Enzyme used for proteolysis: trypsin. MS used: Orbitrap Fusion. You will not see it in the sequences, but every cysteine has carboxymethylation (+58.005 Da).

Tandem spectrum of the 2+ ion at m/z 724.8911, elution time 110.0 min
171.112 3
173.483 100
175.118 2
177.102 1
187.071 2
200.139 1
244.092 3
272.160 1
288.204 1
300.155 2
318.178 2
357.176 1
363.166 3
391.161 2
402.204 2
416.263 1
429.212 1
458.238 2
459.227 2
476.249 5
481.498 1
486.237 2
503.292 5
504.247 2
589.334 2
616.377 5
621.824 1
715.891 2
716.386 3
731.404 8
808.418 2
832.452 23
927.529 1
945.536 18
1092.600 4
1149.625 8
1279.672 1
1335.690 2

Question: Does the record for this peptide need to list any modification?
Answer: No, there is none to report.

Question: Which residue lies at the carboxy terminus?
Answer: Residue: arginine (R).

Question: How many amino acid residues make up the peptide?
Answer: Peptide length = 13 residues.

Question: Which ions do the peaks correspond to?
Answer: y1 +R (175.118); y2 +L (288.204); y3 +Q (416.263); y4 +S (503.292); y5 +L (616.377); y6 +D (731.404); y7 +T (832.452); y8 +L (945.536); y9 +F (1092.600); y10 +G (1149.625); y12 +GE (1335.690); b2 +IG (171.112); b3 +E (300.155); b4 +G (357.176); b5 +F (504.247); y8-H2O (927.529); b5-H2O (486.237); a3 (272.160); a5 (476.249); prec-H2O++ (715.891); int GE (187.071); int GEG (244.092); int GFL (318.178); int GEGF (391.161)

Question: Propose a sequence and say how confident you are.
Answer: IGEGFLTDLSQLR
Assignment confidence: 0.99

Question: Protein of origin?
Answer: Alpha-1,4 glucan phosphorylase (PYGB, A0A5G2QWP3), residues 513 to 525 (not unique: other genes encoding it, 12).

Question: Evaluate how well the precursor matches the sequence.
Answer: theoretical_mz=724.8908; error=+0.4 ppm.